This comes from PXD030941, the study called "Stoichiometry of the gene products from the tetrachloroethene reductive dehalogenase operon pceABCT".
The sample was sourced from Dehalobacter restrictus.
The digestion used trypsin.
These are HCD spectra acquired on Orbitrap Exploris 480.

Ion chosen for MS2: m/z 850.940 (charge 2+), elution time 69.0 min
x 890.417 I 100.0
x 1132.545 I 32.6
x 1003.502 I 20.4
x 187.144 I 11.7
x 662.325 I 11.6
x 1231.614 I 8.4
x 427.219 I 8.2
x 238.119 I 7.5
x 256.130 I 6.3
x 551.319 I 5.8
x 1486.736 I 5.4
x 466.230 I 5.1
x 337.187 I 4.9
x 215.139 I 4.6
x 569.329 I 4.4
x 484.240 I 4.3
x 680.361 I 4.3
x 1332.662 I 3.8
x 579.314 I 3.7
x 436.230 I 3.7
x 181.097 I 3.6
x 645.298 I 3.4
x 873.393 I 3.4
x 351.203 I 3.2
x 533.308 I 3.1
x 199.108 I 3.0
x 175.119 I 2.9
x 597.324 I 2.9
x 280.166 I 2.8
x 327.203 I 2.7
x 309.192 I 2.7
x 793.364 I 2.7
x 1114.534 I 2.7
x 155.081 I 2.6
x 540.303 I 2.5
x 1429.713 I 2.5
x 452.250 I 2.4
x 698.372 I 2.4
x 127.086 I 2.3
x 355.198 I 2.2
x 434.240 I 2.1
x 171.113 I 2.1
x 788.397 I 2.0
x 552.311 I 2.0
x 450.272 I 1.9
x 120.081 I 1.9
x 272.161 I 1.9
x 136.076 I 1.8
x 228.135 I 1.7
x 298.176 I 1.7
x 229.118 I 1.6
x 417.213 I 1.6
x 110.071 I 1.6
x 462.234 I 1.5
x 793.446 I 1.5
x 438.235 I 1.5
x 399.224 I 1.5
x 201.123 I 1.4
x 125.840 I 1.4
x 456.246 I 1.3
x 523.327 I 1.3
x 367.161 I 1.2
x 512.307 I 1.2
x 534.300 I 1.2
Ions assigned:
imm F	120.08
int(GP-CO)	127.09
int(GP)	155.08
int(LG)	171.11
y1	175.12
int(PT-H2O)	181.10
a2	187.14
int(PT)	199.11
int(TV)	201.12
b2	215.14
int(VE)	229.12
int(GPT-H2O)	238.12
int(GPT)	256.13
b3	272.16
int(PTV-H2O)	280.17
int(PTV)	298.18
b4-H2O	351.20
int(GPTV)	355.20
int(PTVE)	427.22
y3	436.23
b5-H2O	452.25
int(PTVEI)	540.30
b6-H2O	551.32
b6	569.33
y5-NH3	645.30
y5	662.33
b7-H2O	680.36
b7	698.37
y6	793.36
b8-H2O	793.45
y7-NH3	873.39
y7	890.42
y8	1003.50
y9-H2O	1114.53
y9	1132.55
y10	1231.61
y11	1332.66
y12	1429.71
y13	1486.74
What it could be:
1. TLGPTVEIPMPENFR (prob. 99%)
Modifications: none | Formula: C76H121N19O23S